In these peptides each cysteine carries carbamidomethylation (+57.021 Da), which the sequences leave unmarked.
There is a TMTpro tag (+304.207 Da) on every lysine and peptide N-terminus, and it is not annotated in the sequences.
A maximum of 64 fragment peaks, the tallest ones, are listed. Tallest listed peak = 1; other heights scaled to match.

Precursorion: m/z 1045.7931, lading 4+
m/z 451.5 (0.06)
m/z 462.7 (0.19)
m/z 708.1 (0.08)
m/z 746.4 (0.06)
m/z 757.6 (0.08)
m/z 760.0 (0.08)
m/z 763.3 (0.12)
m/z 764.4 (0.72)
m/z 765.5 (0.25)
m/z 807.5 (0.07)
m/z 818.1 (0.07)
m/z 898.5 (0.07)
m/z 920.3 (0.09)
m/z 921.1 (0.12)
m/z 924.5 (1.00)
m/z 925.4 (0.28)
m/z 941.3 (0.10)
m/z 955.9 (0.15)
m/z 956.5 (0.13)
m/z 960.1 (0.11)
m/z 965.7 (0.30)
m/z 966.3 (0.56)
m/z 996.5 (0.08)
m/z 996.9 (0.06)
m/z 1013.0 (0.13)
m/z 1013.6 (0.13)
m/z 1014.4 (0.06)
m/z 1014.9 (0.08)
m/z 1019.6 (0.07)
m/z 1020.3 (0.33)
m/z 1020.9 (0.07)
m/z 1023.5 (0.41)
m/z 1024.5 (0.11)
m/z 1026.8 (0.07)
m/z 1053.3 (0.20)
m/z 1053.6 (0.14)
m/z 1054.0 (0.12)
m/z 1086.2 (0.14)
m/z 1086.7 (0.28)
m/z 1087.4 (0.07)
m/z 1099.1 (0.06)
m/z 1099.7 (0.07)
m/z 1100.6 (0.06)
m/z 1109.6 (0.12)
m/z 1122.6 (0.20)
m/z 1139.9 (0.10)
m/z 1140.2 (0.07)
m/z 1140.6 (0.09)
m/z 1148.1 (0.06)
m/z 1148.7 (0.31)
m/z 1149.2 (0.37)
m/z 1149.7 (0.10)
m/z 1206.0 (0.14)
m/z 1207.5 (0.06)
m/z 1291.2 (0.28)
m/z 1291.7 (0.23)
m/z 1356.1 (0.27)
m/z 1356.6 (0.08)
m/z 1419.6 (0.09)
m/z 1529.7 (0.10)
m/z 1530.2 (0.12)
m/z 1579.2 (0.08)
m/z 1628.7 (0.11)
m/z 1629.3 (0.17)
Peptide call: EPLYVGVDDDKANATVDGLEQGYVVCPSEK
Probability: 0.99
Formula: C165[13C]21H294N38[15N]6O61S
Protein: ATP-dependent RNA helicase DDX18 (DDX18, Q9NVP1)
Species: Homo sapiens
Observed mass: 4179.143 Da
Residues the ladder does not order: E1-Y4, V5-K11, A14-T15, G18-L19, G22-Y23, P27-E29
What each peak is: 451.5 [y1] | 462.7 [y5(2+)] | 746.4 [y4-H2O] | 764.4 [y4] | 765.5 [y4 M+1] | 807.5 [b4] | 920.3 [b11(2+)] | 924.5 [y5] | 925.4 [y5 M+1] | 955.9 [b12(2+)] | 1013.0 [b13(2+)] | 1023.5 [y6] | 1024.5 [y6 M+1] | 1099.1 [b15(2+)] | 1122.6 [y7] | 1148.7 [b16(2+)] | 1206.0 [b17(2+)] | 1291.2 [b19(2+)] | 1356.1 [b20(2+)] | 1419.6 [b21(2+)] | 1530.2 [b23(2+)] | 1579.2 [b24(2+)] | 1628.7 [b25(2+) or y25-H2O(2+)]

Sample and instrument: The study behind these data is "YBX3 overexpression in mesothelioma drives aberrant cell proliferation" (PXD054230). The material is from Homo sapiens. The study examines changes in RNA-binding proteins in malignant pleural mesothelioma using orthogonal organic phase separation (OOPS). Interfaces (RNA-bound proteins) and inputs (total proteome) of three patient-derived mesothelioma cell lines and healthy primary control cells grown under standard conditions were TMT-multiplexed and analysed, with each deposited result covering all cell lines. Sample details: material: cultured cells; mixed conditions: mesothelioma patient-derived cell lines 7T, 8T, 13T and healthy primary control cells. Proteolytic enzyme: trypsin. Run on Orbitrap Fusion Lumos, fragmented with CID. Fragment m/z values are accurate only to about 0.5.